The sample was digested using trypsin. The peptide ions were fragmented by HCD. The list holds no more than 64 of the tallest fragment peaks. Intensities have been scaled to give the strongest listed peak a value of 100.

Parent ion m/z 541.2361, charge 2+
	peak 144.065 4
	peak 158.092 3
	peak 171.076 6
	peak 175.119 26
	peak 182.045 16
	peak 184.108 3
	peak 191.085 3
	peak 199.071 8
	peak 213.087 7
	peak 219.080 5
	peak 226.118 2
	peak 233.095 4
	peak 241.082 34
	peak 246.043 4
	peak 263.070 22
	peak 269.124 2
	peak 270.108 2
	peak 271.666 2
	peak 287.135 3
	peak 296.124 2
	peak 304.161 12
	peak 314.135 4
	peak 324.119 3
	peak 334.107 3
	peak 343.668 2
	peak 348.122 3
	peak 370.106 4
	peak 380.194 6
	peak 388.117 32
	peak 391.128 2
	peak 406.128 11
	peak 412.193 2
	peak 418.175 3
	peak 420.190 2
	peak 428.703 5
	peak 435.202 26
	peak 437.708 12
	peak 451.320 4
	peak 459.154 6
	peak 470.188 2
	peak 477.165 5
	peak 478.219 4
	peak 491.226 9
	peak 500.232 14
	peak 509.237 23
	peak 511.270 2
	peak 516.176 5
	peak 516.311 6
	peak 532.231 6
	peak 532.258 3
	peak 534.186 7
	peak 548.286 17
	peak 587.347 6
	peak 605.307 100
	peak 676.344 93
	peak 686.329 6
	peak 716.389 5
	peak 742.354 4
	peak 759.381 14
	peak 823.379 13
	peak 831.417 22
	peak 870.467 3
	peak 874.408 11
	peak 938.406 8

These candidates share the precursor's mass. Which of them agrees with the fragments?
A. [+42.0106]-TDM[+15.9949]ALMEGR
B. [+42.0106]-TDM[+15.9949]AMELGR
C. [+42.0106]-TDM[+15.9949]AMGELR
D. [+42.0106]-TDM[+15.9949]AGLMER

The peptide is [+42.0106]-TDM[+15.9949]AGLMER (D).

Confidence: 0.99
Identified fragments:
b1	144.065
y1-17	158.092
y1	175.119
int(M[+15.9949]A-28)	191.085
int(M[+15.9949]A)	219.080
b2-18	241.082
int(DM[+15.9949])	263.070
y2-17	287.135
y2	304.161
int(DM[+15.9949]A)	334.107
y7-64(2+)	380.194
b3-18	388.117
int(DM[+15.9949]AG)	391.128
b3	406.128
y7(2+)	412.193
y3-17	418.175
y3	435.202
b4-18	459.154
b5-64	470.188
b4	477.165
p-64(2+)	509.237
b5-18	516.176
p-18(2+)	532.231
b5	534.186
y4	548.286
y5	605.307
y6	676.344
y7-64	759.381
y7	823.379
y8-64	874.408
y8	938.406